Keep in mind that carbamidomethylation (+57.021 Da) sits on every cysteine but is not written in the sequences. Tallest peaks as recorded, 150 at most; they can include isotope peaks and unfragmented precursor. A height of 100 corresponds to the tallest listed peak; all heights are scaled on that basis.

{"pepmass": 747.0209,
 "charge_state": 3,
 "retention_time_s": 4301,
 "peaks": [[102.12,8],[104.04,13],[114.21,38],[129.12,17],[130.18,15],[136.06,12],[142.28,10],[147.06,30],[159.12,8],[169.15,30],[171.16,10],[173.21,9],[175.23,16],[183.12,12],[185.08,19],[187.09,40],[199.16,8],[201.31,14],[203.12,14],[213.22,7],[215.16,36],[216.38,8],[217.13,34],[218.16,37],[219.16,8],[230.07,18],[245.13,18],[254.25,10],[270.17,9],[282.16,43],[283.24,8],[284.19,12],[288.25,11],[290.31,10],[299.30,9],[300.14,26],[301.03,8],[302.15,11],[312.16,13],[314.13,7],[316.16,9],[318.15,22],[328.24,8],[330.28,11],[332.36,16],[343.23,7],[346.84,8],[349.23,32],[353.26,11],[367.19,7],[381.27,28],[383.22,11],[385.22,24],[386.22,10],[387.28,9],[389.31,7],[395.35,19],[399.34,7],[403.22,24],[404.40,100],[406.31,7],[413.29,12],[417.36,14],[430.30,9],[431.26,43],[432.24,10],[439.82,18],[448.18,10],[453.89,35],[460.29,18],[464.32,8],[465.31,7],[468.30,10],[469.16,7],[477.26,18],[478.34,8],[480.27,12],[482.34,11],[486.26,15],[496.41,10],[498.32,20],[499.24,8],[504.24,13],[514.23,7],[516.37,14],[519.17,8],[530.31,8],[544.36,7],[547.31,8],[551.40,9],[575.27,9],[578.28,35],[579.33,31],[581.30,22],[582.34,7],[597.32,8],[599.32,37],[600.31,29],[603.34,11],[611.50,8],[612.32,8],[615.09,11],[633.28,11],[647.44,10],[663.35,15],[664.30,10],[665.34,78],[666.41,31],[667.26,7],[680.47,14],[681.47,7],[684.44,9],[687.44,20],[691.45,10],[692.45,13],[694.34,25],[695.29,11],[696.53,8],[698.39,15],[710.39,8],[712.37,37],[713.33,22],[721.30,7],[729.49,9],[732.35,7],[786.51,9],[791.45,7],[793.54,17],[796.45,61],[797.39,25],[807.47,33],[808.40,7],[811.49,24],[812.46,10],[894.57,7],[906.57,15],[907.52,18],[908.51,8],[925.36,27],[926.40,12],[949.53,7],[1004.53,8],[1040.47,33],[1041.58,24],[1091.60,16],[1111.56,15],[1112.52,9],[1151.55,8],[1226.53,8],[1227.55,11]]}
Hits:
1) LTDTPAIVTTDADEMSTQMAK, probability 0.99
PTMs: none | Formula: C92H155N23O37S2 | Theoretical neutral mass: 2238.0396 Da | Explained intensity: 35% | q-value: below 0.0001
Ions assigned: 665.34 = y6 | 796.45 = y7 | 431.26 = b4 | 187.09 = a2 | 218.16 = y2 | 599.32 = b6 | 712.37 = b7 | 215.16 = b2 | 578.28 = y5 | 1040.47 = y9 | 349.23 = y3 | 666.41 = y6 isotope | 147.06 = y1 | 925.36 = y8 | 797.39 = y7 isotope | 811.49 = b8 | 1041.58 = y9 isotope | 581.30 = b6-H2O | 713.33 = b7 isotope | 477.26 = y4 | 129.12 = y1-H2O | 1111.56 = y10 | 312.16 = b3-H2O | 104.04 = M immonium | 926.40 = y8 isotope | 302.15 = a3 | 330.28 = b3 | 812.46 = b8 isotope | 432.24 = b4 isotope | 684.44 = a7 | 1112.52 = y10 isotope | 1226.53 = y11 | 547.31 = y10-H2O^2+ | 478.34 = y4 isotope | 582.34 = b6-H2O isotope | 894.57 = b9-H2O

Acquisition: Sample conditions: organism: Salmonella enterica serovar Typhimurium; material: cells; medium: M9CA medium with glucose. Digest: trypsin. Instrument of acquisition: Orbitrap Fusion Lumos. MS2 resolution: low (0.5 m/z tolerance).